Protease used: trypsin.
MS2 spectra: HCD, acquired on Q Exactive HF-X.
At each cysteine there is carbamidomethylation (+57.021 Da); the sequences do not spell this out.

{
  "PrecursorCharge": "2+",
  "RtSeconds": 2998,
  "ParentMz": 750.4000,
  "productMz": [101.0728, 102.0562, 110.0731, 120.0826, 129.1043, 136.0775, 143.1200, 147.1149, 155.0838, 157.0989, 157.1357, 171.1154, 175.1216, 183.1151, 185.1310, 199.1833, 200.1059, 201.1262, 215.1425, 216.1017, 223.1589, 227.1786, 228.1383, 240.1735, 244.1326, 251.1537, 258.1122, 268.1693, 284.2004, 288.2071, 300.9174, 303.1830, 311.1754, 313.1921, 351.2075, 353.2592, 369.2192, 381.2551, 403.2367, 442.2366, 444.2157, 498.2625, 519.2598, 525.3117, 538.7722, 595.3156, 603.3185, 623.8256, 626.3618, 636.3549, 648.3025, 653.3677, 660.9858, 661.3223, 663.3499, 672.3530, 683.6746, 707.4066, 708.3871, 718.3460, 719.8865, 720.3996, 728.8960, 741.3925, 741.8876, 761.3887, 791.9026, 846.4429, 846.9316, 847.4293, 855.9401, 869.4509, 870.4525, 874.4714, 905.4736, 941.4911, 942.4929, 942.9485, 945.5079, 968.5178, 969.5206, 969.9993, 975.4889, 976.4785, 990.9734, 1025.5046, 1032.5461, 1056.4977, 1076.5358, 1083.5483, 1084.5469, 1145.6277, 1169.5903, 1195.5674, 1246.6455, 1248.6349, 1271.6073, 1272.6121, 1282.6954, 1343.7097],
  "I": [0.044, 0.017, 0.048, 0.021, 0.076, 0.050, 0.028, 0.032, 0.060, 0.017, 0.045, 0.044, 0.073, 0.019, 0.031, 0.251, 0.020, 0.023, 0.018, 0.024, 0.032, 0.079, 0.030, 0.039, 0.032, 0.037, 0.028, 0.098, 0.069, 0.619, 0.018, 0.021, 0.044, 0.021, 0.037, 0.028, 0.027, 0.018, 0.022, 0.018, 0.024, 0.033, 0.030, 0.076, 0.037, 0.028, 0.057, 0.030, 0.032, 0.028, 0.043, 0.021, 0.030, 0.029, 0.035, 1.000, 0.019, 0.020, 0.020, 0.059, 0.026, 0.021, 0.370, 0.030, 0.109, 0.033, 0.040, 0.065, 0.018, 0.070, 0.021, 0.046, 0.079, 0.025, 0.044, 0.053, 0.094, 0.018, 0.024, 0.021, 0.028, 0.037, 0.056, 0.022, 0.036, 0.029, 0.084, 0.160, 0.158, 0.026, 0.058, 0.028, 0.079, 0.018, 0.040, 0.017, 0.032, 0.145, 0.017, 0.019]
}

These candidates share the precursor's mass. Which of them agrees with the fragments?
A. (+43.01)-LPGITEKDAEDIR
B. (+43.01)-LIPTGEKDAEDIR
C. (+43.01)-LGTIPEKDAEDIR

Option A, (+43.01)-LPGITEKDAEDIR. Matched b and y ions: 17 for A, 11 for B and 11 for C.

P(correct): 90%
Matched peaks: y12(2+) (672.3530) | y2 (288.2071) | y9 (1076.5358) | precursor-NH3(2+) (741.8876) | int. PGI (268.1693) | a1 (129.1043) | b5 (525.3117) | y1 (175.1216) | y7 (846.4429) | int. PG (155.0838) | y6 (718.3460) | y5 (603.3185) | y8 (975.4889) | int. GI (171.1154) | b3 (311.1754) | y11 (1246.6455) | y9(2+) (538.7722) | y12-H2O(2+) (663.3499) | int. PGITE (498.2625) | int. KD (244.1326) | int. PGITEK (626.3618) | precursor-H2O(2+) (741.3925) | y11(2+) (623.8256) | y10(2+) (595.3156) | int. GI-CO (143.1200) | int. PGIT (369.2192) | int. EKDA (444.2157) | y3 (403.2367) | b9 (968.5178) | y12 (1343.7097) | int. IT (215.1425) | b11-NH3 (1195.5674) | b1 (157.0989) | immonium E (102.0562)